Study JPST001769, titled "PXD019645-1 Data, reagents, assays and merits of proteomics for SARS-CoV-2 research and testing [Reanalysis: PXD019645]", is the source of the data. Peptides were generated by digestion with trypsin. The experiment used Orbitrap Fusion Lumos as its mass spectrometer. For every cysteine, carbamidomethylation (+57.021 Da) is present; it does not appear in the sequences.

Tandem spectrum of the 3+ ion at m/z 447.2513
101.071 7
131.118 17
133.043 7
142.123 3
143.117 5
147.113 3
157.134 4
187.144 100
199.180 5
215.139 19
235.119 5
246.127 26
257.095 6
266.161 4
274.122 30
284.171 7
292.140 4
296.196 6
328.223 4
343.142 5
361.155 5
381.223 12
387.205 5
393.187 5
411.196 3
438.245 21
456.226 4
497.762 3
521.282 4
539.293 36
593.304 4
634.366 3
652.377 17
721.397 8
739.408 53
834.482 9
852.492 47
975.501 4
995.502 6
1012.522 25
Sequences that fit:
* TLLCLSLTGPHK - 99%
Mods: only the fixed ones | Molecular formula: C59H102N16O17S | Calculated monoisotopic mass: 1338.7330 Da | Precursor mass error: -0.7 ppm | Intensity explained: 87% | Backbone bonds with an ion: 10 of 11 | Order not fixed by the main ion series: T1-L2
Peaks accounted for: 147.113 y1 +K; 284.171 y2 +H; 381.223 y3 +P; 438.245 y4 +G; 539.293 y5 +T; 652.377 y6 +L; 739.408 y7 +S; 852.492 y8 +L; 1012.522 y9 +C; 215.139 b2 +TL; 328.223 b3 +L; 266.161 y2-H2O; 521.282 y5-H2O; 634.366 y6-H2O; 721.397 y7-H2O; 834.482 y8-H2O; 995.502 y9-NH3; 497.762 y9-H2O^2; 187.144 a2; 235.119 PH internal; 246.127 LC-CO internal; 274.122 LC internal; 292.140 GPH internal; 343.142 CLS-H2O internal; 361.155 CLS internal; 387.205 LLC internal; 393.187 TGPH internal; 133.043 C(cam) immonium